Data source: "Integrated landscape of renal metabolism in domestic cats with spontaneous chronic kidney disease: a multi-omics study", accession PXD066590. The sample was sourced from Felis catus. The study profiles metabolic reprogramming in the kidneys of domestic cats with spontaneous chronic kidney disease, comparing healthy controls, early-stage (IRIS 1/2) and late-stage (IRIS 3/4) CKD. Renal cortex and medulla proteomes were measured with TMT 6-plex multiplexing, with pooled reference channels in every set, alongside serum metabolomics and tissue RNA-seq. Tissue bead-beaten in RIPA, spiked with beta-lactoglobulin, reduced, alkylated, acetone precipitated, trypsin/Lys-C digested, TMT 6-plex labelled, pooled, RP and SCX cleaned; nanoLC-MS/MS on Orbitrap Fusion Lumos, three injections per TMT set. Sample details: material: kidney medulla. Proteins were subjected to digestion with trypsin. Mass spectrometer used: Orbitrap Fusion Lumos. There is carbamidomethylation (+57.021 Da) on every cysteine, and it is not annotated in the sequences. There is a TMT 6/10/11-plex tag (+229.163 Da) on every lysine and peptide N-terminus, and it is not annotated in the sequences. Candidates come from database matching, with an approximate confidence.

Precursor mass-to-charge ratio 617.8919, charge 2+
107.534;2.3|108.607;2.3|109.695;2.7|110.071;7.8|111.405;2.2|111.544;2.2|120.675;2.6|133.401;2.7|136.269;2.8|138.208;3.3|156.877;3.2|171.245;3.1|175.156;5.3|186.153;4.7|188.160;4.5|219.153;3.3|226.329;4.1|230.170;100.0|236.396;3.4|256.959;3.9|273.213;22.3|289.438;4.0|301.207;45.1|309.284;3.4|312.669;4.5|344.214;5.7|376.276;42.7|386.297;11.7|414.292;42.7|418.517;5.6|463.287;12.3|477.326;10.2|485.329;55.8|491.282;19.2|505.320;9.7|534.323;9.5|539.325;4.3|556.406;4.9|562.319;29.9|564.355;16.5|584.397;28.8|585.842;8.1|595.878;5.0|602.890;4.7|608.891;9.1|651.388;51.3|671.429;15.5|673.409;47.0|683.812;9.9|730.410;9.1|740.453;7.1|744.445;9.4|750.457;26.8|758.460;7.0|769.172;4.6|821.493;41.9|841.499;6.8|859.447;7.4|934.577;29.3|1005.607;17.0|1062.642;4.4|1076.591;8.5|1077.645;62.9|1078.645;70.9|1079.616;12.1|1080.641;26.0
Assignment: ALAVSSTK - almost certain, 99%
Molecular formula: C49[13C]8H101N11[15N]2O16
Calculated monoisotopic mass: 1233.7698 Da
Mass error: -0.5 ppm
Intensity explained: 54%
Cleavages seen: 7 of 7
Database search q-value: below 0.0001
Measured neutral mass: 1233.769 Da
Stretches of unproven order: none
Matched peaks:
376.28	y1
477.33	y2
564.36	y3
651.39	y4
750.46	y5
821.49	y6
934.58	y7
301.21	b1
414.29	b2
485.33	b3
584.40	b4
671.43	b5
758.46	b6
740.45	b6-H2O
841.50	b7-H2O
273.21	a1
386.30	a2
556.41	a4
608.89	prec-H2O++
230.17	cleaved tag